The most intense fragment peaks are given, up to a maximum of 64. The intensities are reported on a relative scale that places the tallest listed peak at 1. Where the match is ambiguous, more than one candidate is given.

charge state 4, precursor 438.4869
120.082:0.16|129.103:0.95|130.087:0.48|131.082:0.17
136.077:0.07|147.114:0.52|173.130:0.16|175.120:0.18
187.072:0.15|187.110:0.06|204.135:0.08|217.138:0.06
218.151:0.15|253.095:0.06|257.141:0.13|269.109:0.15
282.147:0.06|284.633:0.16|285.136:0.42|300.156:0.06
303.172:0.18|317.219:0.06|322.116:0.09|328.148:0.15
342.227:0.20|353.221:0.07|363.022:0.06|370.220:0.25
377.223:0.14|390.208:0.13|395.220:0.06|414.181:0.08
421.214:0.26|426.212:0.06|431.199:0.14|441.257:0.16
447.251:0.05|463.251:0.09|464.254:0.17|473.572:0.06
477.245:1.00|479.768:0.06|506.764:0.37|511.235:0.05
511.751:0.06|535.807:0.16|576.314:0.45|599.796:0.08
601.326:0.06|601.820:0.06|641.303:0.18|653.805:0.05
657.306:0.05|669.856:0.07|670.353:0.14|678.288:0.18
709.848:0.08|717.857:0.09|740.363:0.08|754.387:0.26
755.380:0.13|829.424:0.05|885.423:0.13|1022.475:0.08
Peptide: KFHHMLSGRPQDVAK
Estimated probability: 90%
Close rivals: nothing close
Chemical formula: C77H123N25O20S; Theoretical neutral mass: 1749.9097 Da; Explained intensity: 26%; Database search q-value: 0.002; Order not fixed by the main ion series: K1-H3, L6-D12
Ions assigned: 120.08 (immonium F); 129.10 (y(1)-H2O); 130.09 (y(1)-NH3); 147.11 (y(1)); 218.15 (y(2)); 317.22 (y(3)); 395.22 (b(3)-H2O); 535.81 (y(10)²⁺); 601.33 (y(11)²⁺); 669.86 (y(12)²⁺); 717.86 (b(12)²⁺)

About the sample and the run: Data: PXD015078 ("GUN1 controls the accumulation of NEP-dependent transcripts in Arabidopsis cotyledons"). The specimen is from Arabidopsis thaliana. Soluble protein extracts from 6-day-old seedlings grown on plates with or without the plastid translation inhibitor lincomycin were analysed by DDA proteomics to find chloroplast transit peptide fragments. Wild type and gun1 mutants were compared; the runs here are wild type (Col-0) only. Sample details: strain: Col-0; genotype: wild type; material: seedlings (cotyledons); treatment: lincomycin; time: 6 days after sowing; extract: soluble protein fraction. Cleavage enzyme: trypsin. The mass spectrometer used for acquisition was Q Exactive.